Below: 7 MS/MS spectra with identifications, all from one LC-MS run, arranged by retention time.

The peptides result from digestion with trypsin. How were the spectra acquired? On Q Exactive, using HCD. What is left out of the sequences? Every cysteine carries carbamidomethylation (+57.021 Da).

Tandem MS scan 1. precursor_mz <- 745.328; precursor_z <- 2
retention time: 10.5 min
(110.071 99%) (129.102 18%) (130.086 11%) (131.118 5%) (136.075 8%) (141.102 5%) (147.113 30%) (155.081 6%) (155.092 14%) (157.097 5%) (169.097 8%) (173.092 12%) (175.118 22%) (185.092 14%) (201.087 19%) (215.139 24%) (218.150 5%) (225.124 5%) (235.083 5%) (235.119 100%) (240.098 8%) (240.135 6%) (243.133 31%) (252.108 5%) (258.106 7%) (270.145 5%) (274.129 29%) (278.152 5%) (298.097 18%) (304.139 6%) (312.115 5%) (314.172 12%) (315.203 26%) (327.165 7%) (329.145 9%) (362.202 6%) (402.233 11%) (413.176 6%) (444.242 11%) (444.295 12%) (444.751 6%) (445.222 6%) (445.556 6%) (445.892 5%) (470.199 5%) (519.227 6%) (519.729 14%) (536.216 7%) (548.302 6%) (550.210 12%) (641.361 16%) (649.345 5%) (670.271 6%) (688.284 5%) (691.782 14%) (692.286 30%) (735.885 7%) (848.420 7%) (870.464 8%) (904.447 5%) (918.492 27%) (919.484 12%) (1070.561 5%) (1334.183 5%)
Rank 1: HCYNIHNCIMK (99%)
Explained peaks:
147.113	y1+
278.152	y2+
298.097	b2+
688.284	b5+
413.176	b6++
470.199	b7++
550.210	b8++
129.102	y1-H2O+
130.086	y1-NH3+
670.271	b5-H2O+
110.071	Imm-H
136.075	Imm-Y

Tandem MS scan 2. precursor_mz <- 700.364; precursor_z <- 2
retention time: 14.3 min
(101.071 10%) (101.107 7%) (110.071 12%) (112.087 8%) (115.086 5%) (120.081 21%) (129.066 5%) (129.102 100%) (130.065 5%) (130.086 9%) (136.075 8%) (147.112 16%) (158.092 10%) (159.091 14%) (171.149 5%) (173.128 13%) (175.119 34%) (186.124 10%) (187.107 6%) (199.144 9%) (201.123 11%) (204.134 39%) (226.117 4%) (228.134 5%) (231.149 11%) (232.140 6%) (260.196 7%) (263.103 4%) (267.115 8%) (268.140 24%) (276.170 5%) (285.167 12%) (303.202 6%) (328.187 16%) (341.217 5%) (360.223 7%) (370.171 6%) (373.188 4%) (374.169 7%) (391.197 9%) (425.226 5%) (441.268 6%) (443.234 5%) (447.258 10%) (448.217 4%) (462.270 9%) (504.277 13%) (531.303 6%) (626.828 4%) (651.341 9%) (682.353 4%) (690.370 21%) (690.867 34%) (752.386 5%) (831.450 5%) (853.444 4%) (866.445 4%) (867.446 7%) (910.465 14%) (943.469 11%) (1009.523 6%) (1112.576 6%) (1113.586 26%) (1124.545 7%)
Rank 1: KFDVGTTFGSGVGK (99%)
Explained peaks:
147.112	y1+
204.134	y2+
303.202	y3+
360.223	y4+
447.258	y5+
504.277	y6+
651.341	y7+
752.386	y8+
853.444	y9+
910.465	y10+
1009.523	y11+
1124.545	y12+
276.170	b2+
391.197	b3+
129.102	y1-H2O+
130.086	y1-NH3+
186.124	y2-H2O+
187.107	y2-NH3+
373.188	b3-H2O+
374.169	b3-NH3+
101.107	a1+
120.081	Imm-F

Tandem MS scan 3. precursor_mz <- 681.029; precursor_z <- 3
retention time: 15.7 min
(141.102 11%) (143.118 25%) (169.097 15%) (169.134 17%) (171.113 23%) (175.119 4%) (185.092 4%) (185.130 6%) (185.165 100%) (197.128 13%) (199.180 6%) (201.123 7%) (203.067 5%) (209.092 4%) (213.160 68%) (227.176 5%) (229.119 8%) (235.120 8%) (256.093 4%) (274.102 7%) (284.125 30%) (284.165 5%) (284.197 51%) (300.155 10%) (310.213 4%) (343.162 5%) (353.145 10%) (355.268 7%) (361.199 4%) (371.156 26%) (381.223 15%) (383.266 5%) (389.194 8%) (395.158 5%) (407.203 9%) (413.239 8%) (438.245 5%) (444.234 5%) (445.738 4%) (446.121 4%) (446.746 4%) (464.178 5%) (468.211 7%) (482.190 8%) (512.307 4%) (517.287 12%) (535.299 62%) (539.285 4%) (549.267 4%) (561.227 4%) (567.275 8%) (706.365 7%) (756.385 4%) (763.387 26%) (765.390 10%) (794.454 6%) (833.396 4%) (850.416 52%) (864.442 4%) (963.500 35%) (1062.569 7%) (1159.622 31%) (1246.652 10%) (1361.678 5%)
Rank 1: VIAVEPADSPVLSGGNPGPHK (99%)
Explained peaks:
381.223	y3+
438.245	y4+
535.299	y5+
706.365	y7+
763.387	y8+
850.416	y9+
963.500	y10+
1062.569	y11+
1159.622	y12+
1246.652	y13+
1361.678	y14+
765.390	y16++
213.160	b2+
284.197	b3+
383.266	b4+
512.307	b5+
833.396	y9-NH3+
756.385	y16-H2O++
864.442	b9-H2O+
185.165	a2+
355.268	a4+
141.102	internal PA-CO
143.118	internal AV-CO
169.097	internal PA
169.134	internal PV-CO
171.113	internal AV
185.092	internal SP
185.130	internal IA
197.128	internal PV
201.123	internal LS
203.067	internal DS
229.119	internal VE
235.120	internal PH
256.093	internal ADS-H2O
274.102	internal ADS
284.125	internal PAD
300.155	internal AVE
310.213	internal PVL
371.156	internal PADS
389.194	internal PGPH
413.239	internal IAVE
468.211	internal PADSP
567.275	internal PADSPV

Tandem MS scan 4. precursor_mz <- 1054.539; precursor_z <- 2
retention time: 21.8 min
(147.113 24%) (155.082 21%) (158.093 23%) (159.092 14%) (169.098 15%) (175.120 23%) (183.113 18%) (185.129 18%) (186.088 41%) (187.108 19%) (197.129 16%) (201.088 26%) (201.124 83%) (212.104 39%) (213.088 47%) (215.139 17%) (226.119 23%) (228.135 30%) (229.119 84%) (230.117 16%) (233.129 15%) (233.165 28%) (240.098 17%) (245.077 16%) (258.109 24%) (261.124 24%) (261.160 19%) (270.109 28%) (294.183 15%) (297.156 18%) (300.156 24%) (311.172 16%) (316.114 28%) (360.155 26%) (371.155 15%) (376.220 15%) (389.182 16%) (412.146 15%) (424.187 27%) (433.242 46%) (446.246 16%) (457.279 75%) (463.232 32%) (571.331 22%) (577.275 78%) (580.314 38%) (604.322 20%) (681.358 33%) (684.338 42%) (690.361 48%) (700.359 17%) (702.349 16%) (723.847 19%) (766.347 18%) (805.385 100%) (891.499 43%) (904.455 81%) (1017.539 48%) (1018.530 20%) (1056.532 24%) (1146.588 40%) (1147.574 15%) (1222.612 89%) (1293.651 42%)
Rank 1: LATGPDFLAPYYVENPNVK (99%)
Explained peaks:
147.113	y1+
457.279	y4+
700.359	y6+
1222.612	y10+
1293.651	y11+
185.129	b2+
702.349	b7+
1146.588	b11+
684.338	b7-H2O+

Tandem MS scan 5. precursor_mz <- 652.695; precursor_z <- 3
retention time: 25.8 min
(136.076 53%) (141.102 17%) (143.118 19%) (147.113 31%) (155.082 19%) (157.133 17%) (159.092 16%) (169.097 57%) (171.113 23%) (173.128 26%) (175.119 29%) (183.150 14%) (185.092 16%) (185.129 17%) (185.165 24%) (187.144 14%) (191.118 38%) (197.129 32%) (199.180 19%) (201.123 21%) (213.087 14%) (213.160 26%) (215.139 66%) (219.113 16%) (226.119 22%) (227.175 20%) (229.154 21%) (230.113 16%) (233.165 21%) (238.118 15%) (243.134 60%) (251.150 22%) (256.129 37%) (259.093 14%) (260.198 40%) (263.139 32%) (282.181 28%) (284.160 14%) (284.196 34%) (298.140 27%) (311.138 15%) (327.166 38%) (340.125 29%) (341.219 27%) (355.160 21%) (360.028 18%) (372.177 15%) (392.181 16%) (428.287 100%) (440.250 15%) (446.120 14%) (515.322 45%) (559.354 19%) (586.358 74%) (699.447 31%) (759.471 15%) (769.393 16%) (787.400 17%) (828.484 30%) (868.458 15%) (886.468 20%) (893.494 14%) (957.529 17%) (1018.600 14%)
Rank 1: AFGPAETLVLEEIASPAIK (99%)
Explained peaks:
147.113	y1+
260.198	y2+
428.287	y4+
515.322	y5+
586.358	y6+
699.447	y7+
828.484	y8+
957.529	y9+
219.113	b2+
787.400	b8+
886.468	b9+
341.219	y7-H2O++
769.393	b8-H2O+
868.458	b9-H2O+
191.118	a2+
226.119	internal GPA
238.118	internal ASP-H2O
256.129	internal ASP
282.181	internal PAI
298.140	internal PAE
327.166	internal ASPA
355.160	internal GPAE
372.177	internal LEE

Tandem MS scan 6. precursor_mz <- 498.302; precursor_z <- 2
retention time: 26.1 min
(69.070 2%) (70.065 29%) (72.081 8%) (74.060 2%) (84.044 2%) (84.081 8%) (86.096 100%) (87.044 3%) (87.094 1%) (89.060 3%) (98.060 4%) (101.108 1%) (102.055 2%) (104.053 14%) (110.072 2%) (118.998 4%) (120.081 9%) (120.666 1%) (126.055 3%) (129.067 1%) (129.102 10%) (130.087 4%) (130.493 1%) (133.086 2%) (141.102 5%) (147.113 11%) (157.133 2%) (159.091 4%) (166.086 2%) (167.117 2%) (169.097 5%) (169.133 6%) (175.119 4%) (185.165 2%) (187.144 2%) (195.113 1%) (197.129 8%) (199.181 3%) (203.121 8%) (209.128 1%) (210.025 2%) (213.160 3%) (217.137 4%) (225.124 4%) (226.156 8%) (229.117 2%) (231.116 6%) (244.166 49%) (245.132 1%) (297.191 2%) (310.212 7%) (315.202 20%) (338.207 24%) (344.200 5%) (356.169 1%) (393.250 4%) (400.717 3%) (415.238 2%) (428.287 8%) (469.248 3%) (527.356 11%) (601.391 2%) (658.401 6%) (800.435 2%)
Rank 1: [Gln->pyro-Glu]-QLIMVIAPK (99%)
Explained peaks:
147.113	y1+
244.166	y2+
315.202	y3+
428.287	y4+
527.356	y5+
658.401	y6+
225.124	b2+
338.207	b3+
469.248	b4+
129.102	y1-H2O+
130.087	y1-NH3+
226.156	y2-H2O+
297.191	y3-H2O+
84.044	a1+
197.129	a2+
310.212	a3+
141.102	internal AP-CO
169.097	internal AP
185.165	internal VI-CO
203.121	internal MV-CO
213.160	internal VI
217.137	internal IM-CO
231.116	internal MV
245.132	internal IM
344.200	internal IMV
415.238	internal MVIA
70.065	Imm-P
72.081	Imm-V
84.081	Imm-K-NH3
86.096	Imm-L/I
101.108	Imm-K
104.053	Imm-M

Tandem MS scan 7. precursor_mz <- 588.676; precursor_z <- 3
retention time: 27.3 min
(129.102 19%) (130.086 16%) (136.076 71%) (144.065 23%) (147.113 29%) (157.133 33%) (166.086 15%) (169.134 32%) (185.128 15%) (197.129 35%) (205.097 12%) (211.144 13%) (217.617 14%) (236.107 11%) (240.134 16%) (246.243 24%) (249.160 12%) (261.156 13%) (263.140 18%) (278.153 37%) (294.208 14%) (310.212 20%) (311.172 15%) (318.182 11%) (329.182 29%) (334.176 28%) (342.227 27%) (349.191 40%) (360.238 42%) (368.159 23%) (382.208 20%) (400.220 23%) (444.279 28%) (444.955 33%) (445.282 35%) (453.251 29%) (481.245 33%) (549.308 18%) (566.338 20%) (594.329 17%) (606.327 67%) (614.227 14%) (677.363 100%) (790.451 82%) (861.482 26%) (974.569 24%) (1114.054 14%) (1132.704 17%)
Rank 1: FGYILPVLALAGSLAMK (99%)
Explained peaks:
147.113	y1+
278.153	y2+
349.191	y3+
549.308	y5+
606.327	y6+
677.363	y7+
861.482	y9+
205.097	b2+
368.159	b3+
481.245	b4+
594.329	b5+
790.451	b7+
974.569	b9+
129.102	y1-H2O+
130.086	y1-NH3+
453.251	a4+
157.133	internal LA-CO
169.134	internal PV-CO
185.128	internal LA
197.129	internal PV
211.144	internal LP
310.212	internal LPV
329.182	internal LAGS
334.176	internal GYI
136.076	Imm-Y